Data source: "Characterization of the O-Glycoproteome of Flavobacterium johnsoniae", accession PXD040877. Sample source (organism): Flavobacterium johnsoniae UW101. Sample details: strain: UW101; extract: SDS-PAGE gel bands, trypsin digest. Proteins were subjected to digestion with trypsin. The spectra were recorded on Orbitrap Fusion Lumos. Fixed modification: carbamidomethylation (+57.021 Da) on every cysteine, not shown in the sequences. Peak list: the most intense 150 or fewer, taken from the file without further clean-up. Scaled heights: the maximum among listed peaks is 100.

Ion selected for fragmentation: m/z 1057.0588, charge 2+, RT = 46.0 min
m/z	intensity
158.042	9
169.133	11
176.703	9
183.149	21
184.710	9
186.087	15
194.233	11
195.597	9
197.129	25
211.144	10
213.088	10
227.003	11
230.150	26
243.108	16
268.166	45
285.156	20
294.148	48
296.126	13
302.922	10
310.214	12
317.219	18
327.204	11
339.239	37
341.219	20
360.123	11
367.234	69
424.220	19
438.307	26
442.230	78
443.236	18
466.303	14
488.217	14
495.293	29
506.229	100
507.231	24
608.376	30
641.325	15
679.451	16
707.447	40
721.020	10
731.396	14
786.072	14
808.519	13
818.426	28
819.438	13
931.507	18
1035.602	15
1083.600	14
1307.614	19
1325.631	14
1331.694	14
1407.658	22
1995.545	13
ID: VPLGVQLVNNFINAQPDM[+15.9949]K (high, 90%)
Modified residues: oxidation on M18
Protein: Uncharacterized protein (Fjoh_2059, A5FI83)
Organism: Flavobacterium johnsoniae
Measured neutral mass: 2112.103 Da
Residues whose order the peaks leave open: V1-P2, Q6-L7, N9-Q15, P16-D17, M18-K19
What each peak is: 294.148 y2 +M[+15.9949]K, 506.229 y4 +PD, 1307.614 y11, 197.129 b2 +VP, 310.214 b3 +L, 367.234 b4 +G, 466.303 b5 +V, 707.447 b7 +QL, 230.150 y2-CH4SO, 442.230 y4-CH4SO, 488.217 y4-H2O, 641.325 y6-CH4SO, 169.133 a2, 339.239 a4, 438.307 a5, 679.451 a7, 268.166 internal PLG, 285.156 internal GVQ, 327.204 internal LVN, 341.219 internal VQL, 360.123 internal PDM[+15.9949], 495.293 internal PLGVQ, 608.376 internal PLGVQL, 443.236 y4-CH4SO 13C, 507.231 y4 13C